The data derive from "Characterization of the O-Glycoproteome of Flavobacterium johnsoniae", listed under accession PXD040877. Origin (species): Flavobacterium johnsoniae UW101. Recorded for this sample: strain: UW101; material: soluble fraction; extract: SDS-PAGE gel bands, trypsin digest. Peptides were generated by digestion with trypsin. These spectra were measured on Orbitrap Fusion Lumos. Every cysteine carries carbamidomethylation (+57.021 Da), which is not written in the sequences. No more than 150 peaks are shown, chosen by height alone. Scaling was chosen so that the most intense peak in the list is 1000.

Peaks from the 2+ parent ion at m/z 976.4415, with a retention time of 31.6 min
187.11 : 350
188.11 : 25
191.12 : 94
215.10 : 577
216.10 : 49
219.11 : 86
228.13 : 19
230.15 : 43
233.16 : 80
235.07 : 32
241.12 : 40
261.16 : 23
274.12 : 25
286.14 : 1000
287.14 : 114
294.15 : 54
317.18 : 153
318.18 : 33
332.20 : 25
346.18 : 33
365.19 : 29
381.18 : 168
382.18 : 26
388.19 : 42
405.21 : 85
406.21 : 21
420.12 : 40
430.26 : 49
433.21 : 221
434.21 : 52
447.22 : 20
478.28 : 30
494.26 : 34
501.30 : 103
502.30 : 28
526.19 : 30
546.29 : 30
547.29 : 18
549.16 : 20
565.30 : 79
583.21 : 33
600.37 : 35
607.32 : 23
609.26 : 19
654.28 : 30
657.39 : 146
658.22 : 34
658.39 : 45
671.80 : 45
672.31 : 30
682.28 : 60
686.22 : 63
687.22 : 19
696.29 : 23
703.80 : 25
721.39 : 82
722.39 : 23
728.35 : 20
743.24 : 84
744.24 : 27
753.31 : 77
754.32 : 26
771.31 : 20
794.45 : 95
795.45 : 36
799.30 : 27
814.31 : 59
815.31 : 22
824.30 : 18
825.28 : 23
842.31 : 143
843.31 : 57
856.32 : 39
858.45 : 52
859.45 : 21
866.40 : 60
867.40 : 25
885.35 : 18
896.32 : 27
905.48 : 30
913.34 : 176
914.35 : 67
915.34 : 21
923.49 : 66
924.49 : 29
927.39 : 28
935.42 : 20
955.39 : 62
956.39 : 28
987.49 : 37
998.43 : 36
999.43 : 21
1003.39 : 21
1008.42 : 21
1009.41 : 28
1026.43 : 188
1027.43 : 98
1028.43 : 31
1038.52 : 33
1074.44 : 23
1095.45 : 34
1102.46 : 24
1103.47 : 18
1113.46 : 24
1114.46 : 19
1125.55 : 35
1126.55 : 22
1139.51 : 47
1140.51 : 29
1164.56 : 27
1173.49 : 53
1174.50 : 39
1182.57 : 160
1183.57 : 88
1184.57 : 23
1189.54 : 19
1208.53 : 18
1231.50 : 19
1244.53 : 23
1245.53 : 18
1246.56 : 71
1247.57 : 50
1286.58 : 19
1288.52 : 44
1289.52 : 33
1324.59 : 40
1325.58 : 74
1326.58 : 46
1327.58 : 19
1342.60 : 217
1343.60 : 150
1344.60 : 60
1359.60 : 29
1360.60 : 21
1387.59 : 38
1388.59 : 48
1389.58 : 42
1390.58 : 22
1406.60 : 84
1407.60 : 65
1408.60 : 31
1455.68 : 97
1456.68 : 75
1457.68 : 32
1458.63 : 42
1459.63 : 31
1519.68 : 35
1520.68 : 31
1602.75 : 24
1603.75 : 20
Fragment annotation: 187.11 is a2, 188.11 is a2 M+1, 191.12 is internal AF-28, 215.10 is b2, 216.10 is b2 M+1, 219.11 is internal AF, 228.13 is internal GVA, 230.15 is y2-64, 233.16 is internal FI-28, 235.07 is internal SM(ox), 261.16 is internal FI, 274.12 is internal IC, 286.14 is b3, 287.14 is b3 M+1, 294.15 is y2, 317.18 is y3-64, 318.18 is internal VAF, 332.20 is internal AFI, 365.19 is internal HGVA, 381.18 is y3, 382.18 is y3 M+1, 405.21 is a4, 406.21 is a4 M+1, 420.12 is internal CGSD, 430.26 is y4-64, 433.21 is b4, 434.21 is b4 M+1, 494.26 is y4, 501.30 is y5-64, 502.30 is y5-64 M+1, 546.29 is b5, 547.29 is b5 M+1, 565.30 is y5, 600.37 is y6-64, 657.39 is y7-64, 658.39 is y7-64 M+1, 671.80 is y13-64^2, 672.31 is y13-64^2 M+1, 703.80 is y13^2, 721.39 is y7, 722.39 is y7 M+1, 794.45 is y8-64, 795.45 is y8-64 M+1, 858.45 is y8, 859.45 is y8 M+1, 923.49 is y9-64, 924.49 is y9-64 M+1, 987.49 is y9, 1038.52 is y10-64, 1125.55 is y11-64, 1126.55 is y11-64 M+1, 1182.57 is y12-64, 1183.57 is y12-64 M+1, 1184.57 is y12-64 M+2, 1189.54 is y11, 1231.50 is b11, 1246.56 is y12, 1247.57 is y12 M+1, 1288.52 is b12, 1289.52 is b12 M+1, 1342.60 is y13-64, 1343.60 is y13-64 M+1, 1344.60 is y13-64 M+2, 1359.60 is a13, 1360.60 is a13 M+1, 1387.59 is b13, 1388.59 is y13-18, 1389.58 is y13-18 M+1, 1390.58 is y13-18 M+2, 1406.60 is y13, 1407.60 is y13 M+1, 1408.60 is y13 M+2, 1455.68 is y14-64, 1456.68 is y14-64 M+1, 1457.68 is y14-64 M+2, 1458.63 is b14, 1459.63 is b14 M+1, 1519.68 is y14, 1520.68 is y14 M+1, 1602.75 is y15-64, 1603.75 is y15-64 M+1
Putative peptide: DVAFICGSDEHGVAISM(ox)K (prob. 99%)
Modified residues: oxidation on M17
Formula: C82H130N22O29S2
Monoisotopic mass: 1950.8815 Da
Mass error: -6.7 ppm
Intensity explained: 70%
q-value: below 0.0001
Species: Flavobacterium johnsoniae
Measured neutral mass: 1950.868 Da
Residues whose order the peaks leave open: D1-V2, S8-D9, M17-K18